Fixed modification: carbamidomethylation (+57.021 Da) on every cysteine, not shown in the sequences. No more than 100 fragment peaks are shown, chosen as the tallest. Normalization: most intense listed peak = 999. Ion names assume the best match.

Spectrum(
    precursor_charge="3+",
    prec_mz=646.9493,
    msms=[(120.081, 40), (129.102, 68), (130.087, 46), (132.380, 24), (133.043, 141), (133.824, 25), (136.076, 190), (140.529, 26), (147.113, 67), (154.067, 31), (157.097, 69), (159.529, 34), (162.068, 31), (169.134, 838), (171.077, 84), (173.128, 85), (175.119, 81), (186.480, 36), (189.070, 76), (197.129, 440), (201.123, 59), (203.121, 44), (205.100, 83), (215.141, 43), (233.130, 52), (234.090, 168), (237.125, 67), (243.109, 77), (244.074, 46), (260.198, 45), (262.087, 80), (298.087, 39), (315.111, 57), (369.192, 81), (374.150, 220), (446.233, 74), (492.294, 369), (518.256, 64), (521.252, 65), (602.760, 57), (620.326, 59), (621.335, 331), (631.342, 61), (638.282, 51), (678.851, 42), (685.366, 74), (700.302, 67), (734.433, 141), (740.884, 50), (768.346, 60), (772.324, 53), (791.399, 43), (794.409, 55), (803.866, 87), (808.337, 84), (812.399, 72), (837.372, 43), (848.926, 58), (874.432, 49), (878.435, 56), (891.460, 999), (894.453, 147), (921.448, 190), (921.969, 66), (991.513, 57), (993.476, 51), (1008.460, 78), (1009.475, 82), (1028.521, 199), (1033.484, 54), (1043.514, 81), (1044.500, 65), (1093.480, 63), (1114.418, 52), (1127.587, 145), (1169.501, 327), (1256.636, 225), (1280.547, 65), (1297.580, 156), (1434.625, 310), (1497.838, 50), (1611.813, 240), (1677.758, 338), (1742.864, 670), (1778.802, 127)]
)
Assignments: y1 +R at 175.119; y4 +GFI at 492.294; y5 +E at 621.335; y6 +L at 734.433; y7 +C at 894.453; y8 +D at 1009.475; y9 +C at 1169.501; y10 +Q at 1297.580; y11 +H at 1434.625; y12++ +T at 768.346; y13++ +A at 803.866; y14 +A at 1677.758; y15 +T at 1778.802; b2 +CT at 262.087; y10-NH3 at 1280.547; b2-H2O at 244.074; b3-H2O at 315.111; a1 at 133.043; a2 at 234.090; imm F at 120.081
Interpretation: CTAATHQCDCLEGFIR, high, 99%
Elemental formula: C78H123N25O27S3
Calculated monoisotopic mass: 1937.8182 Da
Intensity explained: 30%
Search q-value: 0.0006
Protein: Uncharacterized protein LOC113506474 (LOC113506474, A0A7E5WWA4)
Position in protein: 42-57
Organism: Trichoplusia ni
Neutral mass: 1937.826 Da
Order taken from the database: G13-I15

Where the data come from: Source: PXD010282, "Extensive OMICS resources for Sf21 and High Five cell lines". Organisms in this study: Spodoptera frugiperda and Trichoplusia ni. Recorded for this sample: strain: High Five; material: cells; extract: tryptic peptides, high pH reversed-phase prefractionated; method: MaxQuant Andromeda peak list, HCD FTMS. Cleaved with trypsin. Fragments with a clear isotope pattern were recalculated as singly charged ions.